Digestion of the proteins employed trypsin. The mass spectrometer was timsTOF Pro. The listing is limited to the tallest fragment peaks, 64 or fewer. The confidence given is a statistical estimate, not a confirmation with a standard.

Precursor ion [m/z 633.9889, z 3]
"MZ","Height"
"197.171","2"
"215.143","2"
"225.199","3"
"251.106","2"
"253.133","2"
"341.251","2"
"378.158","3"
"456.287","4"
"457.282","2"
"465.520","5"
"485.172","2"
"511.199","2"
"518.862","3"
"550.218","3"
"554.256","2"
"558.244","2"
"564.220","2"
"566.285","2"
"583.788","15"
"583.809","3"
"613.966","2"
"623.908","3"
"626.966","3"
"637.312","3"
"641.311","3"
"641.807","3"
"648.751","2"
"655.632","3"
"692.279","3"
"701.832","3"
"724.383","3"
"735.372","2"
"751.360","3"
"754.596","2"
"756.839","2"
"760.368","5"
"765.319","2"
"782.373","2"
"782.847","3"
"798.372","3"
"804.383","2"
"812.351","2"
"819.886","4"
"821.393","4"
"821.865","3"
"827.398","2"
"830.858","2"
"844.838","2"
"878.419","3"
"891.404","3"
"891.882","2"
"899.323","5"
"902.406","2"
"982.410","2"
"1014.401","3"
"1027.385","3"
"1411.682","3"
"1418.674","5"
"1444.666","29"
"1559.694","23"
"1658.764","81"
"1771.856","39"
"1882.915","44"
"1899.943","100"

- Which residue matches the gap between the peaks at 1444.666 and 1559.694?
  The spacing comes out at 115.028. That corresponds to aspartate (D), residue mass 115.027.

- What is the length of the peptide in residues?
  The peptide has 16 residues.

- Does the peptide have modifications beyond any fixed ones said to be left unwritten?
  Nope.

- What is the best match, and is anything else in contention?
  KIVDYDGNRDLETFSK (0.99)

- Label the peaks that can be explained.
  724.383	y6
583.788	y10^2
641.311	y11^2
1444.666	y12
1559.694	y13
1658.764	y14
1771.856	y15
341.251	b3
456.287	b4
1418.674	b12
760.368	b13^2
821.393	y7-H2O
751.360	b13-H2O^2
1899.943	parent
641.807	y11^2 iso1